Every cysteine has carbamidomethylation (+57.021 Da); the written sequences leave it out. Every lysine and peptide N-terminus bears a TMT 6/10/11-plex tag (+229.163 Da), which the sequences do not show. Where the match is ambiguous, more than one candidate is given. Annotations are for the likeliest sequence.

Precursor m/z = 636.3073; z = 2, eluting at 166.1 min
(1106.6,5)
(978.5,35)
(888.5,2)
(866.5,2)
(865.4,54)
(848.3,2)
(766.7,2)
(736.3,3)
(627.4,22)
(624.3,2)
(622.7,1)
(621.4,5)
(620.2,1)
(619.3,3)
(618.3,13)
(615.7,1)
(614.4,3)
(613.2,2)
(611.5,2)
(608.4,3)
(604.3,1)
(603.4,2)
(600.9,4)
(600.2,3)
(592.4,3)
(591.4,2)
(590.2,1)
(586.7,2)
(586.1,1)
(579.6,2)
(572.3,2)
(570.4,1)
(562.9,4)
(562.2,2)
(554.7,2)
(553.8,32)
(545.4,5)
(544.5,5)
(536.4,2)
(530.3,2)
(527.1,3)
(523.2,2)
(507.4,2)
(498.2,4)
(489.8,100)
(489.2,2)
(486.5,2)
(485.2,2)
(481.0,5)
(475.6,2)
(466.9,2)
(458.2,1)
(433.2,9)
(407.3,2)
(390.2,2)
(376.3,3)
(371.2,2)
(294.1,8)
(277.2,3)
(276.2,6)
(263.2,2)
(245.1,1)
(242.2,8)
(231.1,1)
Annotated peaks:
294.1 y(2)
407.3 y(3)
536.4 y(4)
621.4 b(3)
736.3 b(4)
865.4 b(5)
978.5 b(6)
1106.6 b(7)
276.2 y(2)-H2O
627.4 precursor-H2O++
866.5 b(5) iso1
Peptide matches:
1) NYNDELQF - 0.99
Monoisotopic mass: 1270.6033 Da
Precursor error: -2.5 ppm
Share of listed intensity explained: 35%
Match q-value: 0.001
Termini: one end was not made by the enzyme
Order not fixed by the main ion series: N1-N3

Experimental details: The sample derives from Rattus norvegicus. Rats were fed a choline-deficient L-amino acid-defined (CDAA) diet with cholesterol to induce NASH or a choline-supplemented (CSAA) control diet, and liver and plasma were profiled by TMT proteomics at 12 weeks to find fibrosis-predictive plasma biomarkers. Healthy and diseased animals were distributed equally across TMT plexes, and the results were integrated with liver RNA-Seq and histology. Conditions of this sample: strain: Han Wistar (RjHan:WI); time: 12 weeks on diet; diet: CDAA and CSAA animals mixed in one TMT plex. The protease used was trypsin. Which instrument and fragmentation? Orbitrap Fusion Lumos and CID. Fragments were measured at unit resolution, so match them within 0.5 m/z.